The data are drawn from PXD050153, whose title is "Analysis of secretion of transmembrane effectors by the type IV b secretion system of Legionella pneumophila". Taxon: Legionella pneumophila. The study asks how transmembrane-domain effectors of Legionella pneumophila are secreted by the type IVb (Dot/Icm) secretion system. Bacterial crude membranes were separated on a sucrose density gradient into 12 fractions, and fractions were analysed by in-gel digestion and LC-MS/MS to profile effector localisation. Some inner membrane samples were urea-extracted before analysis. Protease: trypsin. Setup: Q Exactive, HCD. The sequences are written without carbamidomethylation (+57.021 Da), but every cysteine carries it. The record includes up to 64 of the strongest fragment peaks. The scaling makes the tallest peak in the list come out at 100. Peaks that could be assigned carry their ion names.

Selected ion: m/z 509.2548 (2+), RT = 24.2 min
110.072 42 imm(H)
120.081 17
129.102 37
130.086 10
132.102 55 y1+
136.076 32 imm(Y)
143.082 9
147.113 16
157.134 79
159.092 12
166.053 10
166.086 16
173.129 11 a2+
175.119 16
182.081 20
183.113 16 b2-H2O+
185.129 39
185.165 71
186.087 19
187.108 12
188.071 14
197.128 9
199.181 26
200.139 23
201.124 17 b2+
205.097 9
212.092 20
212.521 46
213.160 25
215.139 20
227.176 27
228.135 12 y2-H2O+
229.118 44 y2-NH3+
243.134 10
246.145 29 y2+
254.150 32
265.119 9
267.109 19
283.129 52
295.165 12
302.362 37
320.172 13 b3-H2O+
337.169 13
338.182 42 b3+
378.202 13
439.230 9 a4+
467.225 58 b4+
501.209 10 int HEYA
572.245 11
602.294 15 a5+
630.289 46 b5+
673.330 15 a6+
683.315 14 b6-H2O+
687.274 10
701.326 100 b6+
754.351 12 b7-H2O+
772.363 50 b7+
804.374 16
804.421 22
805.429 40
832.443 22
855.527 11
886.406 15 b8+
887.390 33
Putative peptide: SLHEYAANL [very high]
Mods: none
Calculated mass: 1016.4927 Da
Share of listed intensity explained: 41%
Cleavages seen: 7 of 8